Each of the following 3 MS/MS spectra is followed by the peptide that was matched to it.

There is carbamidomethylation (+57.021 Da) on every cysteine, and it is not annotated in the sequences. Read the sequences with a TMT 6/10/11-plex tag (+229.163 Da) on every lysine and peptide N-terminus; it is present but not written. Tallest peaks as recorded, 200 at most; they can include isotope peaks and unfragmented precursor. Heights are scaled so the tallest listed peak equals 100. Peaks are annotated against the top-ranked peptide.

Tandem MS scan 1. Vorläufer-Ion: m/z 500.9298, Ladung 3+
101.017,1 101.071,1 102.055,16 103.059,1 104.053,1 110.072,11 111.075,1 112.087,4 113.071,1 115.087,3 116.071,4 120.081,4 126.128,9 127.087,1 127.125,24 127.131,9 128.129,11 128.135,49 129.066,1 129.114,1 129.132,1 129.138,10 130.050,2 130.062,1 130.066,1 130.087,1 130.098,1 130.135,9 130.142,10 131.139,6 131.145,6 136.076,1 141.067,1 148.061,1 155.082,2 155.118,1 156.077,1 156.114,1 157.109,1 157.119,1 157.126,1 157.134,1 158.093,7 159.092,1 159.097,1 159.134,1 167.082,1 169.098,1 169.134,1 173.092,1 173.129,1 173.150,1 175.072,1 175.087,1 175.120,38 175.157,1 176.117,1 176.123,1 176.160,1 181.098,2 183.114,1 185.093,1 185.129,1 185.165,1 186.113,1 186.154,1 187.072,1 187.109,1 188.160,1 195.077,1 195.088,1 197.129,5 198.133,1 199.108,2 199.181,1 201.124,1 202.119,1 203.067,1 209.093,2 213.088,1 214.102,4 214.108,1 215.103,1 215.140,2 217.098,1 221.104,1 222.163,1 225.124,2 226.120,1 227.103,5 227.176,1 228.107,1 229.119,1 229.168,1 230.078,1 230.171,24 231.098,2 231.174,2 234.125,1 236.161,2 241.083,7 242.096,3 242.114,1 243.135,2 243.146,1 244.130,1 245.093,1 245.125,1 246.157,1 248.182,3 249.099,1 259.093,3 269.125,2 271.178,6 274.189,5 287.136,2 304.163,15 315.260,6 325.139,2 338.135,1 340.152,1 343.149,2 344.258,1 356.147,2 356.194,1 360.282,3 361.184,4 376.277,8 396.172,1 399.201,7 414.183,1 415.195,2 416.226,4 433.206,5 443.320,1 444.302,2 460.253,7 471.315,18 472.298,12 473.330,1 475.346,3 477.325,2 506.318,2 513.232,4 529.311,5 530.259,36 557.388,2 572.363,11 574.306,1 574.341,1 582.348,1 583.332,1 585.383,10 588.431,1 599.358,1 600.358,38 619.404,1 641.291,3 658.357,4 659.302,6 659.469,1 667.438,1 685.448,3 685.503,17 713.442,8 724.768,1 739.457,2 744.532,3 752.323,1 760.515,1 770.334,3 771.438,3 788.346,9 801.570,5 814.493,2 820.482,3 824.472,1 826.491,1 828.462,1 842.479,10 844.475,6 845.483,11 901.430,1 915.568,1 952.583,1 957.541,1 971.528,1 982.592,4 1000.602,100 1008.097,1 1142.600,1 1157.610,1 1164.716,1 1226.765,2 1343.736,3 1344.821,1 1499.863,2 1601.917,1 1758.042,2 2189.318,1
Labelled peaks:
175.12,y1 +R
304.16,y2 +E
433.21,y3 +E
530.26,y4 +P
659.30,y5 +E
788.35,y6 +E
901.43,y7 +L
471.32,b2 +IQ
600.36,b3 +E
713.44,b4 +L
842.48,b5 +E
971.53,b6 +E
157.11,y1-H2O
158.09,y1-NH3
287.14,y2-NH3
415.20,y3-H2O
513.23,y4-NH3
641.29,y5-H2O
770.33,y6-H2O
582.35,b3-H2O
583.33,b3-NH3
824.47,b5-H2O
315.26,a1
443.32,a2
572.36,a3
685.45,a4
814.49,a5
338.14,int(EEP-H2O)
356.15,int(EEP)
101.07,immonium Q
102.06,immonium E
112.09,immonium R-NH3
129.11,immonium R
230.17,whole tag
126.13,reporter ion
127.13,reporter ion
127.13,reporter ion
128.13,reporter ion
128.14,reporter ion
129.13,reporter ion
129.14,reporter ion
130.14,reporter ion
130.14,reporter ion
131.14,reporter ion
131.15,reporter ion
103.06,immonium E M+1
159.10,y1-NH3 M+1
176.12,y1 M+1
231.17,whole tag M+1
Candidate sequences:
1. IQELEEPEER (99%)
Source protein: Cocaine esterase (CES2, O00748); Location: 546-555

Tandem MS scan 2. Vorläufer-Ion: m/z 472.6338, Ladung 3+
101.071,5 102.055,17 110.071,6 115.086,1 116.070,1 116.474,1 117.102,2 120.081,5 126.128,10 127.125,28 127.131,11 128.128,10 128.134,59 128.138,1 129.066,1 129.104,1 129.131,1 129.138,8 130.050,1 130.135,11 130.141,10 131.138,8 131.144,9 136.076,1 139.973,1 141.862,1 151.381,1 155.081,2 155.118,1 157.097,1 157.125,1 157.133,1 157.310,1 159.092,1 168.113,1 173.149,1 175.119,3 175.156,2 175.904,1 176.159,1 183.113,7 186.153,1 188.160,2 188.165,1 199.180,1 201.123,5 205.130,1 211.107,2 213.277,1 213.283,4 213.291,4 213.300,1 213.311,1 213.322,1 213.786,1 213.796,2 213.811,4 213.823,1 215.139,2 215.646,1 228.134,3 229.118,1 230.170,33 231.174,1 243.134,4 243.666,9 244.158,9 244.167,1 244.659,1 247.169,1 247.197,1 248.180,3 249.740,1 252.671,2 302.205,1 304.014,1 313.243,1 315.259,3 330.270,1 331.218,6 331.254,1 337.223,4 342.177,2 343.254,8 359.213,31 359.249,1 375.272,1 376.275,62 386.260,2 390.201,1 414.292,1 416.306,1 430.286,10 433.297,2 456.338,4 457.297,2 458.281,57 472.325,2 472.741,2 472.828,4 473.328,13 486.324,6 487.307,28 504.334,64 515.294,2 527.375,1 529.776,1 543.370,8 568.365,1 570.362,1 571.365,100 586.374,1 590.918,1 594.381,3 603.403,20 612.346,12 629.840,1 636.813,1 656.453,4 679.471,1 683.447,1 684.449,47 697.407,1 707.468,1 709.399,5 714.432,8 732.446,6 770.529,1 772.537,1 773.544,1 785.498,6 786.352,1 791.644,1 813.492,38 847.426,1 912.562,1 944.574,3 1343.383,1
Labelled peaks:
376.28,y1 +K
504.33,y2 +Q
252.67,y2^2
603.40,y3 +V
302.21,y3^2
732.45,y4 +E
359.21,b1 +E
458.28,b2 +V
571.37,b3 +L
684.45,b4 +L
813.49,b5 +E
912.56,b6 +V
359.25,y1-NH3
486.32,y2-H2O
487.31,y2-NH3
244.16,y2-NH3^2
586.37,y3-NH3
714.43,y4-H2O
331.22,a1
430.29,a2
543.37,a3
656.45,a4
785.50,a5
201.12,int(EV-CO)
211.11,int(EV-H2O)
215.14,int(LE-CO)
228.13,int(VQ)
229.12,int(EV)
243.13,int(LE)
101.07,immonium Q
102.06,immonium E
230.17,whole tag
126.13,reporter ion
127.13,reporter ion
127.13,reporter ion
128.13,reporter ion
128.13,reporter ion
128.14,reporter ion
129.13,reporter ion
129.14,reporter ion
130.14,reporter ion
130.14,reporter ion
131.14,reporter ion
131.14,reporter ion
231.17,whole tag M+1
244.66,y2-NH3^2 M+1
Candidate sequences:
1. EVLLEVQK (99%)
Source protein: Protein kinase C and casein kinase substrate in neurons protein 2 (PACSIN2, Q9UNF0); Location: 246-253

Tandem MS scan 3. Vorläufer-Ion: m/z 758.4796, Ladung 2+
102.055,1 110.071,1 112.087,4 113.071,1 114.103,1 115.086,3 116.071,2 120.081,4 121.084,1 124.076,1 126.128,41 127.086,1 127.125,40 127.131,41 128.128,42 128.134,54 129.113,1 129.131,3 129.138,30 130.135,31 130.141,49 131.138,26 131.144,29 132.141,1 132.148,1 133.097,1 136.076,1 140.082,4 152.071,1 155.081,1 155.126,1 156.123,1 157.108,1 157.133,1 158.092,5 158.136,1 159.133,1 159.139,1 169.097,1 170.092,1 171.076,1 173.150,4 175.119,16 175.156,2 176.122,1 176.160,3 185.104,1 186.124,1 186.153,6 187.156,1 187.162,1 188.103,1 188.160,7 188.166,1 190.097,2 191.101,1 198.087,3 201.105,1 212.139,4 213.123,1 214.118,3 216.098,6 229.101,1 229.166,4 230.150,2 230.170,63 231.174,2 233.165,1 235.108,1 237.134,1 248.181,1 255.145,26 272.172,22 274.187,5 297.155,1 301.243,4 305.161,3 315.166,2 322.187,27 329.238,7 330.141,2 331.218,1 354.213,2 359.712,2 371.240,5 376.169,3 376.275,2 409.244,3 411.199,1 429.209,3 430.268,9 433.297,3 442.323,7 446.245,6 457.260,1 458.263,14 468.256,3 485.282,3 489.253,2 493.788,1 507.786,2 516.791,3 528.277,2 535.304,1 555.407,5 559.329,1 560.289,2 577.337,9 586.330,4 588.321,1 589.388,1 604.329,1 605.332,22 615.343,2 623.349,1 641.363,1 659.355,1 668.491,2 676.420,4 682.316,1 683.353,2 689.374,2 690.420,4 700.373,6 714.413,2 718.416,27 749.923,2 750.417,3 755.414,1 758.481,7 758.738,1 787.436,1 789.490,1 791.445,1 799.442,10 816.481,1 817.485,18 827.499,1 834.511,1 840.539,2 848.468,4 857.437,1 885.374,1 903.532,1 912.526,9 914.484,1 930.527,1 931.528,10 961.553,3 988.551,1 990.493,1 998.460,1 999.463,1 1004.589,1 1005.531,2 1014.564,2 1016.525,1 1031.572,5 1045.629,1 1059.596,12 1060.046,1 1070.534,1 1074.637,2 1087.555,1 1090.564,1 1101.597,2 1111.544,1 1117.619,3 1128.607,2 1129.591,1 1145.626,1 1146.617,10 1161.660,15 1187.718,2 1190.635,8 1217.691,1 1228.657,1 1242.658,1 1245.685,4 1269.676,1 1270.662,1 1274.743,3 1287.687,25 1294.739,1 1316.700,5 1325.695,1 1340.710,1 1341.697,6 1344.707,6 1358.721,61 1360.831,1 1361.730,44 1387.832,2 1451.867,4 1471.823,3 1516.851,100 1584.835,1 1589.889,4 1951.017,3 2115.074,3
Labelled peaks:
376.28,y1 +K
433.30,y2 +G
589.39,y4 +GV
676.42,y5 +S
791.45,y6 +D
848.47,y7 +G
961.55,y8 +L
1074.64,y9 +I
1187.72,y10 +I
329.24,b1 +V
442.32,b2 +I
555.41,b3 +I
668.49,b4 +L
840.54,b6 +GD
301.24,a1
758.48,parent^2
230.17,whole tag
126.13,reporter ion
127.13,reporter ion
127.13,reporter ion
128.13,reporter ion
128.13,reporter ion
129.13,reporter ion
129.14,reporter ion
130.14,reporter ion
130.14,reporter ion
131.14,reporter ion
131.14,reporter ion
132.14,reporter ion M+1
132.15,reporter ion M+1
231.17,whole tag M+1
Candidate sequences:
1. VIILGDSGVGK (90%)
Source protein: Ras-related protein Rab-7a (RAB7A, P51149); Location: 11-21

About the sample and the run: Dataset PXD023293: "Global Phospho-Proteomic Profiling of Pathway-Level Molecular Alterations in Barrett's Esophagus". Organism(s): Homo sapiens. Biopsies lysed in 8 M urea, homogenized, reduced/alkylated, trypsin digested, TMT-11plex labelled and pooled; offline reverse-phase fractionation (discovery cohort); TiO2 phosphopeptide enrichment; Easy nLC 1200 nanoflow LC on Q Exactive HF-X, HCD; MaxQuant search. Cleavage enzyme: trypsin. The experiment used Q Exactive HF-X as its mass spectrometer. Peaks come from MaxQuant's processed lists, in which most multiply charged fragments are given as 1+.